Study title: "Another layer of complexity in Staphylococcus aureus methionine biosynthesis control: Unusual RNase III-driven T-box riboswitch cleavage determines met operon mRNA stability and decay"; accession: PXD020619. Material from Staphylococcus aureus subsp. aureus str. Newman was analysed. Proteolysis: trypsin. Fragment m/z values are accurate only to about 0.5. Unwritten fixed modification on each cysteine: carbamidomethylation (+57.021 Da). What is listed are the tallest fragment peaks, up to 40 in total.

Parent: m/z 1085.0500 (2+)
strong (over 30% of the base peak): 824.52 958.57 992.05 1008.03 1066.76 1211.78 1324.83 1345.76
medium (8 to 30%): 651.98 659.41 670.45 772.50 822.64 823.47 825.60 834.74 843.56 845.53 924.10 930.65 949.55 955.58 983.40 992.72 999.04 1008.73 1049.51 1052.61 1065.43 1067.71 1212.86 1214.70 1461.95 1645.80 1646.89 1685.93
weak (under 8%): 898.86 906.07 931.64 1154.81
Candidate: ADK(+8)SNPSHIGAQMPGSVTEVK(+8) - 99%
Elemental formula: C78[13C]12H149N23[15N]4O32S
Calculated mass: 2168.0867 Da
Error: -0.6 ppm
Bonds covered: 12 of 20
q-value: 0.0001
Taxon: Staphylococcus aureus
Order not shown by the fragments: A1-D2, S4-N5, P6-S7, A11-Q12, P14-G15, S16-V17, T18-V20
Ions assigned:
y6+	670.45
y16++	823.47
y8+	824.52
y8+ isotope	825.60
b17++	843.56
b8+	845.53
y18++	924.10
a9+	930.65
y9+	955.58
b9+	958.57
y19++	992.05
b20++	1008.03
y11+	1154.81
y12+	1211.78
y12+ isotope	1212.86
b12+	1214.70
y13+	1324.83
b13+	1345.76
y14+	1461.95
y16+	1645.80
y16+ isotope	1646.89
b17+	1685.93